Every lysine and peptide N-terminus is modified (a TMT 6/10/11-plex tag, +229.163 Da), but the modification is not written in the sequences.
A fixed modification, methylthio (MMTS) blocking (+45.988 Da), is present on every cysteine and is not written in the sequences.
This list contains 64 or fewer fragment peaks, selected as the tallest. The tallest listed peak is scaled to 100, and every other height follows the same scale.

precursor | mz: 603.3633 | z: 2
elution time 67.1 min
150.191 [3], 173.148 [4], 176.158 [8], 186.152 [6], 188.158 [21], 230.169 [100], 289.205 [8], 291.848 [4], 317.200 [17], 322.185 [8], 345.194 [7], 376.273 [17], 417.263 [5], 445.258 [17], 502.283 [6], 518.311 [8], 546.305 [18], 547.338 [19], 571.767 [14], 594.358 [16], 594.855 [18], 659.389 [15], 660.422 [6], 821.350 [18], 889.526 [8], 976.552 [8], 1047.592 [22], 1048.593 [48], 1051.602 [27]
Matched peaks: 376.273 y1, 547.338 y3, 660.422 y4, 889.526 y6, 317.200 b1, 445.258 b2, 546.305 b3, 659.389 b4, 289.205 a1, 417.263 a2, 518.311 a3, 594.358 parent-H2O++, 594.855 parent-NH3++, 230.169 intact tag
ID: SQTLGNK
Match probability: 0.99
PTMs: only the fixed ones | Calculated monoisotopic mass: 1204.7181 Da | Error: -5.0 ppm | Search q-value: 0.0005 | Neutral mass: 1204.712 Da | Residues whose order the peaks leave open: G5-N6

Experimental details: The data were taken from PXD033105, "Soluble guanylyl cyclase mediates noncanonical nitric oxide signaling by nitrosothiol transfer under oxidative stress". Species listed for the study: Mus musculus and Rattus norvegicus. Digest: trypsin. Spectrometer: Q Exactive HF.